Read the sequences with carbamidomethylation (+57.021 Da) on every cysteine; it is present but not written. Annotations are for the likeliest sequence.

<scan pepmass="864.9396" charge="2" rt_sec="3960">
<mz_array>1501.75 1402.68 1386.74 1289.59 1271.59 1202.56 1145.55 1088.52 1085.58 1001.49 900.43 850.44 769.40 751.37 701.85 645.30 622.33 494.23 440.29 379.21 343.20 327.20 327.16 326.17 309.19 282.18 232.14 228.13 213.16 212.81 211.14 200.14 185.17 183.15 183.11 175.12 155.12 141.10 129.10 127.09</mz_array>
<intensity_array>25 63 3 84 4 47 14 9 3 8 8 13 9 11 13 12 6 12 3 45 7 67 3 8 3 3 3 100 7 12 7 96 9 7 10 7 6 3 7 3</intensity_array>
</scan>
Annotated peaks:
* 228.13 = b2
* 200.14 = a2
* 1289.59 = y12
* 327.20 = b3
* 1402.68 = y13
* 1202.56 = y11
* 379.21 = y3
* 1501.75 = y14
* 1145.55 = y10
* 701.85 = y13 2+
* 645.30 = y12 2+
* 494.23 = y4
* 751.37 = y14 2+
* 769.40 = y6
* 185.17 = internal-IV-CO
* 1088.52 = y9
* 1001.49 = y8
* 900.43 = y7
* 213.16 = internal-IV
* 175.12 = y1
* 622.33 = y5
* 1271.59 = y12-H2O
* 309.19 = b3-H2O
* 232.14 = y2
* 440.29 = b4
Interpretation: NIVLSGGSTMFKDFGR
Probability: 0.99
Could also be: nothing close
PTMs: none
Molecular formula: C76H121N21O23S
Calculated monoisotopic mass: 1727.8665 Da
Precursor mass error: -1.1 ppm
Matched intensity: 88%
Bond coverage: 14 of 15
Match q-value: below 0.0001
Source protein: Actin-related protein 3 (DPMN_061012, A0A9D4C722)
Measured neutral mass: 1727.865 Da
Order not fixed by the main ion series: N1-I2

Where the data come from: Organism(s): Dreissena polymorpha. For digestion, trypsin was used. Acquired on Q Exactive HF.